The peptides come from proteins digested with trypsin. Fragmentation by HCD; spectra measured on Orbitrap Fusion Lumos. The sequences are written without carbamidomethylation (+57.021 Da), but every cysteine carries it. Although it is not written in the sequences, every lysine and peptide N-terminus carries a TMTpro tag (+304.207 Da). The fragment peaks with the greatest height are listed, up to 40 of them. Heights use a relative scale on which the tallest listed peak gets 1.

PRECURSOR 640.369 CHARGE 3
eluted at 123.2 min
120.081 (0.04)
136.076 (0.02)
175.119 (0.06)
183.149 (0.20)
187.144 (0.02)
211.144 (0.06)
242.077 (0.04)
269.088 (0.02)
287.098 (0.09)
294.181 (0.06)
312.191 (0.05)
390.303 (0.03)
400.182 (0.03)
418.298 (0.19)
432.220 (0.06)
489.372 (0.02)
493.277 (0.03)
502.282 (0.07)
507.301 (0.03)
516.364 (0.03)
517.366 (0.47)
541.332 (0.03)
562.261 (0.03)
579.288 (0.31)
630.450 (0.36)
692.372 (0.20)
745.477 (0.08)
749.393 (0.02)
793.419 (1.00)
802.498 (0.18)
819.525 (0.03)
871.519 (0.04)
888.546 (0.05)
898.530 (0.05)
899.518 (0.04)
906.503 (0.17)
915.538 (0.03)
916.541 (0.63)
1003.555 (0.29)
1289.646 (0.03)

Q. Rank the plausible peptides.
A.
* LVIN[Deamidated]GNPITIFQER: 0.99

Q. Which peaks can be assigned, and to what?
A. 793.419 = y6 | 916.541 = b6 | 517.366 = b2 | 630.450 = b3 | 579.288 = y4 | 1003.555 = y8 | 183.149 = int PI-CO | 692.372 = y5 | 418.298 = b1 | 802.498 = b5 | 906.503 = y7 | 287.098 = int N[Deamidated]GN | 745.477 = b4 | 502.282 = y8++ | 432.220 = y3 | 175.119 = y1 | 211.144 = int PI | 294.181 = int PIT-H2O | 888.546 = a6 | 312.191 = int PIT | 898.530 = b6-H2O | 120.081 = F immonium | 899.518 = b6-NH3 | 400.182 = int IN[Deamidated]GN | 493.277 = y8-H2O++ | 562.261 = y4-NH3 | 390.303 = a1 | 1289.646 = y11 | 489.372 = a2

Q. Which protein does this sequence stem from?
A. Glyceraldehyde-3-phosphate dehydrogenase (GAPDH, P04406), residues 67 to 80.

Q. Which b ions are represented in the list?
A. b1, b2, b3, b4, b5 and b6.